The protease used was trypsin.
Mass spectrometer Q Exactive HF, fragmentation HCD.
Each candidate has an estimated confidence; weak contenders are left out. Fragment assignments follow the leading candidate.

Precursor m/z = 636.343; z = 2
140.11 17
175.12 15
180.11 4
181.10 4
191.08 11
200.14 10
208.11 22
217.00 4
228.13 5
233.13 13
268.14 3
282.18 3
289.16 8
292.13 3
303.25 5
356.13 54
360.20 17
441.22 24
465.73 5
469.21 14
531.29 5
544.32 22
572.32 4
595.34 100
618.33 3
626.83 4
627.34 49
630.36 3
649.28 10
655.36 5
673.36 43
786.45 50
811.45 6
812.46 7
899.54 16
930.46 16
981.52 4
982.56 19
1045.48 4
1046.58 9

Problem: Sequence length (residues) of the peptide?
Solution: 10 residues long.

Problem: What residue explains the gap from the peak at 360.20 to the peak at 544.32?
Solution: Here the gap is 184.12, a match for lysine (K) with propionylation with its residue mass of 184.12.

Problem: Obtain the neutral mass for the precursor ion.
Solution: 1270.671 Da, i.e. (m/z − 1.00728) × 2.

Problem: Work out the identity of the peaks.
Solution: 175.12 (y1+ +R); 360.20 (y3+ +GQ); 544.32 (y4+ +K[+56.0262]); 673.36 (y5+ +E); 786.45 (y6+ +L); 899.54 (y7+ +I); 1046.58 (y8+ +M[+15.9949]); 572.32 (y9++ +P); 655.36 (y5-H2O+); 208.11 (b2-H2O+); 356.13 (b3-NH3+); 469.21 (b4-NH3+); 627.34 (prec-H2O++)

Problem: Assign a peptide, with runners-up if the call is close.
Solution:
#1 QPM[+15.9949]ILEK[+56.0262]GQR: good

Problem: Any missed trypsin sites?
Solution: No missed cleavages.

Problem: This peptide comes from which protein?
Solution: Elongation factor Tu, mitochondrial (TUFM, P49411), residues 415 to 424.

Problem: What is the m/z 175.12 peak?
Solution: Ion y1+ is the peak at m/z 175.12: the last residue (R), charge 1+.

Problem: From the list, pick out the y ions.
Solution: y1, y3, y4, y5, y6, y7, y8 and y9.